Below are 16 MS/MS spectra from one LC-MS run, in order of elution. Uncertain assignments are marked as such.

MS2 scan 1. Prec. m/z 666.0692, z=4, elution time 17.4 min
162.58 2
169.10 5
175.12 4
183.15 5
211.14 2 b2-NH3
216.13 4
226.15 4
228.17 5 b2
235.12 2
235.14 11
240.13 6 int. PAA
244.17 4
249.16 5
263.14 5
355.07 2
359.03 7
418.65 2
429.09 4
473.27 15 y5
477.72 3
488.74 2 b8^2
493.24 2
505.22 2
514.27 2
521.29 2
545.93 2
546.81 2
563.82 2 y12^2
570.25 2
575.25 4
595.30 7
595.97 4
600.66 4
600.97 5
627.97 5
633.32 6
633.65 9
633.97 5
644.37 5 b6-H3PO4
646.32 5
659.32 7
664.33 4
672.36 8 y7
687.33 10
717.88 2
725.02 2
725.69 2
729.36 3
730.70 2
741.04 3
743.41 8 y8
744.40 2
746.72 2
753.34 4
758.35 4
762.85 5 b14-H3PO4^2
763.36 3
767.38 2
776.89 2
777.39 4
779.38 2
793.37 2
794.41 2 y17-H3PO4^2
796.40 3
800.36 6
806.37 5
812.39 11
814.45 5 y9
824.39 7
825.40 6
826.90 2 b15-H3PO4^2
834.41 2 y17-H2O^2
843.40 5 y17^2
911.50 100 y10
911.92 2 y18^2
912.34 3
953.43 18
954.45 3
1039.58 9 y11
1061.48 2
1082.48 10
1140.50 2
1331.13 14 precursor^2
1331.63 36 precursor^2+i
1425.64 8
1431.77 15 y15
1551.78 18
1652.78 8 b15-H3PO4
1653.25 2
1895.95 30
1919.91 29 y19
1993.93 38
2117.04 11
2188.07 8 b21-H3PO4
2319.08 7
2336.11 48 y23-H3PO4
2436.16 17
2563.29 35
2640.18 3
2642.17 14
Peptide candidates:
1) KVYIAS[Phospho]PHSS[Phospho]PAHSKPAAAQPTGAK, likely, 80%
2) KVYIAS[Phospho]PHS[Phospho]SPAHSKPAAAQPTGAK, long shot, 15%
Same sequence; the site is what is uncertain.

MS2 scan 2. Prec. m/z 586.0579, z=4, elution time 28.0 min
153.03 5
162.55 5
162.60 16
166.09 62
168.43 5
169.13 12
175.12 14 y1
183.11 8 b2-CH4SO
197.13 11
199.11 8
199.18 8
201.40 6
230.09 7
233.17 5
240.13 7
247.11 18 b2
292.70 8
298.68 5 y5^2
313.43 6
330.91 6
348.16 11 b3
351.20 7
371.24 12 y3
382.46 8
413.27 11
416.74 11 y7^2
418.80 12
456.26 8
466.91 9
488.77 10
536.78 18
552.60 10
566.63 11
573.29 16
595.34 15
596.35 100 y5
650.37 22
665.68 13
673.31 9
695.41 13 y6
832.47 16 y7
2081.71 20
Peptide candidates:
1) VM[Oxidation]TPVTSGKTS[Phospho]PVKHVPQPVR, toss-up, 45%
2) VM[Oxidation]TPVTS[Phospho]GKTSPVKHVPQPVR, long shot, 20%
3) VM[Oxidation]TPVT[Phospho]SGKTSPVKHVPQPVR, long shot, 15%
4) VM[Oxidation]TPVTSGKT[Phospho]SPVKHVPQPVR, long shot, 10%
Same sequence; the site is what is uncertain.

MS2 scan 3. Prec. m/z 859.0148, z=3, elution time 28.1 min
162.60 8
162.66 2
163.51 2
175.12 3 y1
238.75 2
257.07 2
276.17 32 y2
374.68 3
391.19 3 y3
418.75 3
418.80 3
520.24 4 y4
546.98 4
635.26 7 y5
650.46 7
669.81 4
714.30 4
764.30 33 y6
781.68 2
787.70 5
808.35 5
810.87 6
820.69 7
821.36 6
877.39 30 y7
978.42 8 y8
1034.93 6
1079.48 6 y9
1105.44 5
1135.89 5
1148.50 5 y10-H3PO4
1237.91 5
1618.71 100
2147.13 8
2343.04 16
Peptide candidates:
1) KTDGVKESS[Phospho]ESTS[Phospho]TTIEDEDTR, long shot, 10%
2) KTDGVKES[Phospho]SESTS[Phospho]TTIEDEDTR, long shot, 10%
3) KTDGVKESSES[Phospho]TS[Phospho]TTIEDEDTR, long shot, 10%
4) KT[Phospho]DGVKESSESTS[Phospho]TTIEDEDTR, long shot, 10%
Same sequence; the site is what is uncertain.

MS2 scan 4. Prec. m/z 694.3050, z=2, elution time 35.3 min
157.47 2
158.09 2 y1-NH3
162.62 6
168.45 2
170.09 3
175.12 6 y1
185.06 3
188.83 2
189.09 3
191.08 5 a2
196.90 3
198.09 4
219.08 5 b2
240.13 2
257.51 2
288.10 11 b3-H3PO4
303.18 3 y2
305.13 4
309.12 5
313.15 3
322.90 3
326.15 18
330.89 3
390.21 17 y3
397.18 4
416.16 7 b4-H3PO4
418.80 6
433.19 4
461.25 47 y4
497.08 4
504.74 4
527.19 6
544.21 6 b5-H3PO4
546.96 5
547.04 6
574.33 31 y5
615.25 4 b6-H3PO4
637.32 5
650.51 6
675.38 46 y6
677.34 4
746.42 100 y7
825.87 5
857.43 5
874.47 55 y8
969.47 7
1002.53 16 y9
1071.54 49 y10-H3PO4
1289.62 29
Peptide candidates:
1) SMS[Phospho]QQATIASQR, near certain, 98%

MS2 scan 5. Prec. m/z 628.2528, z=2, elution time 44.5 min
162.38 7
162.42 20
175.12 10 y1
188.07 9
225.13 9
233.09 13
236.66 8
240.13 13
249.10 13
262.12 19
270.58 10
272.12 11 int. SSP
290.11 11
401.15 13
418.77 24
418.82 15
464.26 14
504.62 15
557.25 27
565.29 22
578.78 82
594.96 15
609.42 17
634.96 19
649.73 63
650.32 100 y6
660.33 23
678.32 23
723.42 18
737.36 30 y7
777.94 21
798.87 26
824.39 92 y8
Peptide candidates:
1) TS[Phospho]YSSPSSGFR, toss-up, 45%
2) T[Phospho]SYSSPSSGFR, toss-up, 40%
Same sequence; the site is what is uncertain.

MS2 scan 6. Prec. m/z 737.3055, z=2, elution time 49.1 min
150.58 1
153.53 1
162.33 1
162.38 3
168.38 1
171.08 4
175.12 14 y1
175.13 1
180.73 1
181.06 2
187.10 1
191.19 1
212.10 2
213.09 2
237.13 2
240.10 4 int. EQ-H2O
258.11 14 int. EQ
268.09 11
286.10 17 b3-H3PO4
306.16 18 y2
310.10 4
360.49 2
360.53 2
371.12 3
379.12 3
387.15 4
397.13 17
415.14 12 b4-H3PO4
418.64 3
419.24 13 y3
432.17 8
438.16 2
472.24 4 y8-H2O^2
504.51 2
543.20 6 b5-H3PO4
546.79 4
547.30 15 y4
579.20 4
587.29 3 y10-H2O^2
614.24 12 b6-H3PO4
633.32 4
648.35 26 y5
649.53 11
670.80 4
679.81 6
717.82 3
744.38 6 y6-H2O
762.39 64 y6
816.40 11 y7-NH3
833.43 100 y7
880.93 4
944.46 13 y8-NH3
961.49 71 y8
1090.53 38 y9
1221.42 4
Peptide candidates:
1) DS[Phospho]TEQANTQLMR, likely, 75%
2) DST[Phospho]EQANTQLMR, long shot, 20%
Same sequence; the site is what is uncertain.

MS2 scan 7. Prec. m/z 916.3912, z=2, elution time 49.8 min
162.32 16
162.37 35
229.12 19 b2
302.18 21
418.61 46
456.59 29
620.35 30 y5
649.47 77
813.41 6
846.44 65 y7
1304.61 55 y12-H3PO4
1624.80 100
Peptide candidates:
1) LDNSSSQSS[Phospho]PEMQITK, toss-up, 45%
2) LDNSSS[Phospho]QSSPEMQITK, long shot, 20%
3) LDNSSSQS[Phospho]SPEMQITK, long shot, 15%
Same sequence; the site is what is uncertain.

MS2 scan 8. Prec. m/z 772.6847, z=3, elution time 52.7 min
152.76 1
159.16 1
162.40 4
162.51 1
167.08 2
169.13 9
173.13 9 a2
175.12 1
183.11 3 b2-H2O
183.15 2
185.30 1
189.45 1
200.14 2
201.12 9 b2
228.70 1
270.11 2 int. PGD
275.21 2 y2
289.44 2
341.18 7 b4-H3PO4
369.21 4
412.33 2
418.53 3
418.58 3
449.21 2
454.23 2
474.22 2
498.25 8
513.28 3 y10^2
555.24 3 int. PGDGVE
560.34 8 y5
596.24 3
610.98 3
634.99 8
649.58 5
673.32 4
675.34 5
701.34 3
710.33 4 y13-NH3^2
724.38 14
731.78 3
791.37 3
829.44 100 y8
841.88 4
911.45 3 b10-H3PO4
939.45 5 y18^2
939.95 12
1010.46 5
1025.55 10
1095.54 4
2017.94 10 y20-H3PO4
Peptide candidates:
1) VTAS[Phospho]PVTSGETT[Phospho]PVPGDGVEKK, toss-up, 55%
2) VTAS[Phospho]PVTSGET[Phospho]TPVPGDGVEKK, long shot, 20%
3) VTAS[Phospho]PVTS[Phospho]GETTPVPGDGVEKK, long shot, 10%
4) VTAS[Phospho]PVT[Phospho]SGETTPVPGDGVEKK, long shot, 5%
Same sequence; the site is what is uncertain.

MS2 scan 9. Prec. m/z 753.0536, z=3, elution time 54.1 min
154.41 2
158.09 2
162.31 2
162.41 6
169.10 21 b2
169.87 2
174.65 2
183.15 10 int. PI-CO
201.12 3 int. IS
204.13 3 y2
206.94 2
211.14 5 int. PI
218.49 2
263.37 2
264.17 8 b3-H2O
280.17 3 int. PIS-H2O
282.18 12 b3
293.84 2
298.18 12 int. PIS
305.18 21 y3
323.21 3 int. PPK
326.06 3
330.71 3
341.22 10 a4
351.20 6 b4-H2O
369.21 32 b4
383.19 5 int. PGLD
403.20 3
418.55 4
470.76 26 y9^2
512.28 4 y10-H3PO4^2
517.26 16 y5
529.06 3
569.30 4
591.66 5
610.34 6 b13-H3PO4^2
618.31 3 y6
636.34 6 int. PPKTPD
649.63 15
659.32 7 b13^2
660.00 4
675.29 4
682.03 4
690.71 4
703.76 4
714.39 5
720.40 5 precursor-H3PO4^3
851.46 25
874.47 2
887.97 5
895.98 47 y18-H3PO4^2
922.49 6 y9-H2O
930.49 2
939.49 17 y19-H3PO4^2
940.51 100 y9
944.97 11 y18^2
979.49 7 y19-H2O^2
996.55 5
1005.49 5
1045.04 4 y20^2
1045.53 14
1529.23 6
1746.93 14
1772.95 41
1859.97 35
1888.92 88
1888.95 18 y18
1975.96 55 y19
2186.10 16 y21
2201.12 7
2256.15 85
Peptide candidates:
1) APISPGLDVKGTT[Phospho]PPKTPDTGK, very likely, 85%

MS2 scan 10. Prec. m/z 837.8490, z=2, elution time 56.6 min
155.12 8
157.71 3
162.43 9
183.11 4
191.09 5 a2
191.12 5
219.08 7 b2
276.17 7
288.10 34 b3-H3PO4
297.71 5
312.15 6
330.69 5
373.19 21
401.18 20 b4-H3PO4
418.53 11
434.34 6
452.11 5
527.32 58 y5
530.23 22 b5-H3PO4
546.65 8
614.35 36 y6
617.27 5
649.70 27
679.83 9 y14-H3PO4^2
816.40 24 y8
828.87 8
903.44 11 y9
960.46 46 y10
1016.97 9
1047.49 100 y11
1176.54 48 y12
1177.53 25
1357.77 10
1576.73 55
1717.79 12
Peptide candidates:
1) SMS[Phospho]IESGSSDSPPSVK, very likely, 90%
2) S[Phospho]MSIESGSSDSPPSVK, long shot, 5%
Same sequence; the site is what is uncertain.

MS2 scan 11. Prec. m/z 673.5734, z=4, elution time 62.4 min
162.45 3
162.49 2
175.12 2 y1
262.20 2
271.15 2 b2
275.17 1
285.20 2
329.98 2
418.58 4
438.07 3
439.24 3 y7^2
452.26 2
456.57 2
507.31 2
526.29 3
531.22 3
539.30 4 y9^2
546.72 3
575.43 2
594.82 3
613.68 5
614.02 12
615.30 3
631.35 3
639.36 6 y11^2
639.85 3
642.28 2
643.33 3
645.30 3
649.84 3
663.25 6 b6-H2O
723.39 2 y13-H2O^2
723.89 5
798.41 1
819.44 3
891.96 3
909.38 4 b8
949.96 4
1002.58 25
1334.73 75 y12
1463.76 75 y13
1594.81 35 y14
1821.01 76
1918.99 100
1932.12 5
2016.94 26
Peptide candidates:
1) RNS[Phospho]VGSLDSTMEGSIISSPRPHQR, likely, 75%
2) RNSVGS[Phospho]LDSTMEGSIISSPRPHQR, long shot, 10%
Same sequence; the site is what is uncertain.

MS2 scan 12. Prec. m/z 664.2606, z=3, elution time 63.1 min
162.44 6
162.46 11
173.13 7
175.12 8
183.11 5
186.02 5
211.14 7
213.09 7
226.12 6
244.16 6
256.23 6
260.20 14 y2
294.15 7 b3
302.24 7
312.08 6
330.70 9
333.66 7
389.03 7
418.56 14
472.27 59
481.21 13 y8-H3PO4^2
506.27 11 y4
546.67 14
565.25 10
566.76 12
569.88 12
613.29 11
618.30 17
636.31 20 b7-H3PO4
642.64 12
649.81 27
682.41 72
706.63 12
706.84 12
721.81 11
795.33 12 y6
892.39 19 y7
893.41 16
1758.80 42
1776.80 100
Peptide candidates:
1) VGHSVSS[Phospho]PTS[Phospho]PC[Carbamidomethyl]EDMIK, toss-up, 55%
2) VGHSVS[Phospho]SPTS[Phospho]PC[Carbamidomethyl]EDMIK, long shot, 20%
3) VGHS[Phospho]VSSPTS[Phospho]PC[Carbamidomethyl]EDMIK, long shot, 15%
Same sequence; the site is what is uncertain.

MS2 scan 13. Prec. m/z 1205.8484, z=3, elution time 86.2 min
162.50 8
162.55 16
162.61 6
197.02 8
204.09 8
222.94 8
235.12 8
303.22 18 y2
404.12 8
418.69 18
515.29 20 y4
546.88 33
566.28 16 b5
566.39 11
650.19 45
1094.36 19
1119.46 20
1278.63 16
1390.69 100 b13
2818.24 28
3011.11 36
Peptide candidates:
1) M[Oxidation]LPHAPGVQMQAIPEDAVQEDS[Phospho]GDEEDDPDKR, toss-up, 60%

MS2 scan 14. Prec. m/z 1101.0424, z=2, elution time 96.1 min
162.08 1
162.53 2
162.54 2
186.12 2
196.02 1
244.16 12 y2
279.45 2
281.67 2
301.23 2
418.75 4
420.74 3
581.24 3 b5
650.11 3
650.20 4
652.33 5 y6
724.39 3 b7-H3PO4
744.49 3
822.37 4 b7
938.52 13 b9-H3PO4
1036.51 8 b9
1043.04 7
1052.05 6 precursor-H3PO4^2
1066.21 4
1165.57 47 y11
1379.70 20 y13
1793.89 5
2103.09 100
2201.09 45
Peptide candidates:
1) KLS[Phospho]GDQITLPTTVDYSSAPK, very likely, 90%

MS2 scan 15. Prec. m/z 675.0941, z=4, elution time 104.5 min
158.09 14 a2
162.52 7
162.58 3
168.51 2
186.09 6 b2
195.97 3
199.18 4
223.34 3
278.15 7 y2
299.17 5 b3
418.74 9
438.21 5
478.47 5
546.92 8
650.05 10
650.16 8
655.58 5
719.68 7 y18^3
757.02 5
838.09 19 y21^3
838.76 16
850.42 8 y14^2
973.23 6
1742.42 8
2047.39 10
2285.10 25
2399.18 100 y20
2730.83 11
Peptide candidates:
1) NALLEDDKVFHLVRPADELDEMK, toss-up, 60%

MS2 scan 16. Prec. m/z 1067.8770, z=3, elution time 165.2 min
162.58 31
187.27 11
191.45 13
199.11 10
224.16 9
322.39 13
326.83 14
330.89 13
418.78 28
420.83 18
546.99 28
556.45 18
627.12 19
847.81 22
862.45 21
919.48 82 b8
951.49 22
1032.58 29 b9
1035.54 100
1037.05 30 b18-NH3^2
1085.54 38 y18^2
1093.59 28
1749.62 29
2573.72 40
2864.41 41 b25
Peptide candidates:
1) RAQTMIFAIEEINRSESLLPNIS[Phospho]IGYR, long shot, 20%
2) RAQTMIFAIEEINRSES[Phospho]LLPNISIGYR, long shot, 15%
3) RAQTMIFAIEEINRS[Phospho]ESLLPNISIGYR, long shot, 10%
4) RAQTMIFAIEEINRSESLLPNISIGY[Phospho]R, long shot, 10%
Same sequence; the site is what is uncertain.

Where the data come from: Organism of origin: Carassius carassius. Conditions of this sample: material: brain; extract: phosphopeptides (TiO2 enrichment). Digestion enzyme: trypsin. The mass spectrometer was Q Exactive.